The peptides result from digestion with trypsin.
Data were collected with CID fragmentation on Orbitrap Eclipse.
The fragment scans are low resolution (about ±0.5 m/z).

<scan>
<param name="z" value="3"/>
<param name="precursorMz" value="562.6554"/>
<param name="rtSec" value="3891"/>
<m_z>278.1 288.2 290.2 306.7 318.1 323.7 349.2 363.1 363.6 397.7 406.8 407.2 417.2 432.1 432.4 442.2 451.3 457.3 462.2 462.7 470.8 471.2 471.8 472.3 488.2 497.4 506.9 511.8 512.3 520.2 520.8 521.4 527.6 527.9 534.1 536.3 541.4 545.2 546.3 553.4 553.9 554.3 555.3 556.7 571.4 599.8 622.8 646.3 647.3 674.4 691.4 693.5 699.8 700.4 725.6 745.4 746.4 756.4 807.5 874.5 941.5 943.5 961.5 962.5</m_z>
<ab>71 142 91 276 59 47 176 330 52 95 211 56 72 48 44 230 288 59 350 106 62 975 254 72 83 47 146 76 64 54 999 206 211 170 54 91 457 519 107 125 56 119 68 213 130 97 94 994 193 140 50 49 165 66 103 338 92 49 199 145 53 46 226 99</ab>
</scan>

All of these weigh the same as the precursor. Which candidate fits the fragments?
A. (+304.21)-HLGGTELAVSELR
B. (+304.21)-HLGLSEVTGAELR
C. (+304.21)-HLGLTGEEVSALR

Final answer: B, (+304.21)-HLGLSEVTGAELR.

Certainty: high, 99%
Assigned peaks: y2 (288.2); y3 (417.2); y4 (488.2); y5 (545.2); y6 (646.3); y6^2 (323.7); y7 (745.4); y8 (874.5); y9 (961.5); y12^2 (622.8); b1 (442.2); b2 (555.3); b2^2 (278.1); b3^2 (306.7); b4 (725.6); b4^2 (363.1); b5^2 (406.8); b6 (941.5); b6^2 (471.2); b7^2 (520.8); b8^2 (571.4); b9^2 (599.8); b11^2 (699.8); b12^2 (756.4); y9-18 (943.5); b6-18^2 (462.2); b7-18^2 (511.8); precursor-18^3 (556.7); y5 13C (546.3); y6 13C (647.3); y7 13C (746.4); y9 13C (962.5)